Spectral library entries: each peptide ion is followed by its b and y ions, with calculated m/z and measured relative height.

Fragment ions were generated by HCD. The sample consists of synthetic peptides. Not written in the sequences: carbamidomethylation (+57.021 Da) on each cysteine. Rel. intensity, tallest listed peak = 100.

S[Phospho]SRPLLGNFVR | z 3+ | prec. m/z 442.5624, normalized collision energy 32
175.119 22 y1, 274.187 16 y2, 411.139 2 b3, 421.256 24 y3, 508.192 3 b4, 535.299 26 y4
592.320 100 y5, 621.276 9 b5, 705.404 18 y6, 915.541 3 y8

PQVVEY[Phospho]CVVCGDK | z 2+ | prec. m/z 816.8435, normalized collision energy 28
147.113 14 y1, 226.119 100 b2, 262.140 5 y2, 319.161 8 y3, 325.187 64 b3, 424.255 17 b4
479.192 44 y4, 553.298 4 b5, 578.260 6 y5, 837.359 13 y7, 1055.427 6 b8, 1080.389 26 y8
1154.495 6 b9, 1209.432 44 y9, 1308.500 81 y10, 1407.568 49 y11

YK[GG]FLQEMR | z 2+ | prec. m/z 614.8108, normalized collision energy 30
175.119 7 y1, 306.159 13 y2, 406.208 12 b2, 435.202 7 y3, 533.279 13 y7(2+), 553.277 7 b3
563.261 17 y4, 666.361 3 b4, 676.345 27 y5, 794.420 1 b5, 823.413 100 y6, 923.462 3 b6
1065.551 8 y7

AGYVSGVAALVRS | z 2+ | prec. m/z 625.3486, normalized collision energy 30
262.151 6 y2, 292.129 56 b3, 361.219 6 y3, 391.198 8 b4, 474.303 7 y4, 478.230 4 b5
535.251 5 b6, 545.341 15 y5, 572.827 1 b12(2+), 616.378 39 y6, 634.320 3 b7, 705.357 1 b8
715.446 11 y7, 772.468 43 y8, 859.500 100 y9, 958.568 20 y10